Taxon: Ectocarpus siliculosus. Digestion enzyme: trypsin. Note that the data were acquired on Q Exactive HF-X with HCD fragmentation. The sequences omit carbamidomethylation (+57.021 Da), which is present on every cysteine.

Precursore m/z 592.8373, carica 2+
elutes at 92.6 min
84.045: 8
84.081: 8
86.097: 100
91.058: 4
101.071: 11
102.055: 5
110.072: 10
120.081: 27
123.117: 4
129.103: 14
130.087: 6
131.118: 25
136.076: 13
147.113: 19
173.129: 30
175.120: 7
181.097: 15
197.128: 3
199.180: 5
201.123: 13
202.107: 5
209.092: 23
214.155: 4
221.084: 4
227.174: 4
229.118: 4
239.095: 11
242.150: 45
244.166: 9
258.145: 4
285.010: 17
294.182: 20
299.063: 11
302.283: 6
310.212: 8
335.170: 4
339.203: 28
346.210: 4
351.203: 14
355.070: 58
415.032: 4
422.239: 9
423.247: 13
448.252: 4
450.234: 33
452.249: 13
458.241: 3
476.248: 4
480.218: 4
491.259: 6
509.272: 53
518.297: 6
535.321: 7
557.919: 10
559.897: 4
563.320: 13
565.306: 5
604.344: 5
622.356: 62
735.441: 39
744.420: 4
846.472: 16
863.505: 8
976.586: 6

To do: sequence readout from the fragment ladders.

With m/z 592.8373 and charge 2+, the precursor has a neutral mass of 1183.660 Da.

Take water plus a proton (19.018) as the start and read the y series from the C-terminus:
y1 147.113: +128.095 = K
y2 294.182: +147.069 = F
y3 351.203: +57.021 = G
y4 452.249: +101.046 = T
y5 509.272: +57.023 = G
y6 622.356: +113.084 = L/I
y7 735.441: +113.085 = L/I
y8 863.505: +128.064 = Q
y9 976.586: +113.081 = L/I
End of the y ladder to MH+: 208.08 = a gap that could be A + H

b ions, from the N-terminus, starting at a proton (1.007):
b2 209.092: +208.085 = a gap that could be A + H
b4 450.234: +241.142 = a gap that could be L/I + Q
b5 563.320: +113.086 = L/I

The steps fix [208.085]LQLLGTGFK, where a mass stands for residues that they leave open. Each L may be isoleucine.

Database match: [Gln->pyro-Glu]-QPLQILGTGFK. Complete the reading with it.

[Gln->pyro-Glu]-QP accounts for the 208.085 gap (calc. 208.085).
Whole peptide: calculated 1183.660 Da, measured 1183.660.

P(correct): 99%
Peak assignments: 147.113 = y1, 294.182 = y2, 351.203 = y3, 452.249 = y4, 509.272 = y5, 622.356 = y6, 735.441 = y7, 863.505 = y8, 976.586 = y9, 209.092 = b2, 450.234 = b4, 563.320 = b5, 129.103 = y1-18, 130.087 = y1-17, 491.259 = y5-18, 604.344 = y6-18, 846.472 = y8-17, 423.247 = y8-18^2+, 84.045 = a1, 181.097 = a2, 422.239 = a4, 535.321 = a5, 199.180 = int(IL-28), 214.155 = int(LQ-28), 227.174 = int(IL), 242.150 = int(LQ), 339.203 = int(PLQ), 84.081 = immonium K-17, 86.097 = immonium L/I, 101.071 = immonium Q, 120.081 = immonium F